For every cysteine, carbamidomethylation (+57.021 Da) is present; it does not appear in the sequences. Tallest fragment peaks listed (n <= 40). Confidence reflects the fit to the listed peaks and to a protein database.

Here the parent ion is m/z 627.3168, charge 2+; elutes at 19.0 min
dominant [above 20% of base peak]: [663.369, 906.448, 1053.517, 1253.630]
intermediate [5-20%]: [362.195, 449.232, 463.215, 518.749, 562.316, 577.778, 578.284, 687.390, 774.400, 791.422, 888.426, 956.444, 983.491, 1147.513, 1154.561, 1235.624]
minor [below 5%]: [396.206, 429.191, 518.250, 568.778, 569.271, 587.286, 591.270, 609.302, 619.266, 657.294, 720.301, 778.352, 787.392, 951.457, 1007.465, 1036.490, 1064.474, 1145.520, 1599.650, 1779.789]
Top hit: VTFDQTISSGAK 0.99
Chemical formula: C54H88N14O20; Monoisotopic mass: 1252.6299 Da; Error: -8.7 ppm; Share of listed intensity explained: 76%; Cleavages seen: 8 of 11; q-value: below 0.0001; Organism: Periconia digitata; Residues whose order the peaks leave open: S8-G10, A11-K12
Fragment ions: 449.232 -> y5, 562.316 -> y6, 663.369 -> y7, 791.422 -> y8, 906.448 -> y9, 1053.517 -> y10, 1154.561 -> y11, 577.778 -> y11 2+, 463.215 -> b4, 591.270 -> b5, 1036.490 -> b10, 774.400 -> y8-NH3, 888.426 -> y9-H2O, 518.250 -> y10-H2O 2+, 518.749 -> y10-NH3 2+, 568.778 -> y11-H2O 2+, 569.271 -> y11-NH3 2+, 787.392 -> b7-H2O, 1253.630 -> precursor

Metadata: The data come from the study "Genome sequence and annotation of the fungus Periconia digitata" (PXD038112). Sample organism: Periconia digitata. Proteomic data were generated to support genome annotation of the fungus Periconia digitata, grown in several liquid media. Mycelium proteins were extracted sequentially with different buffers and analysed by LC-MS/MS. Experimental condition: strain: Y3 (CNCM I-4278); material: mycelium. Proteolytic enzyme: trypsin. Mass spectrometer used: timsTOF Pro.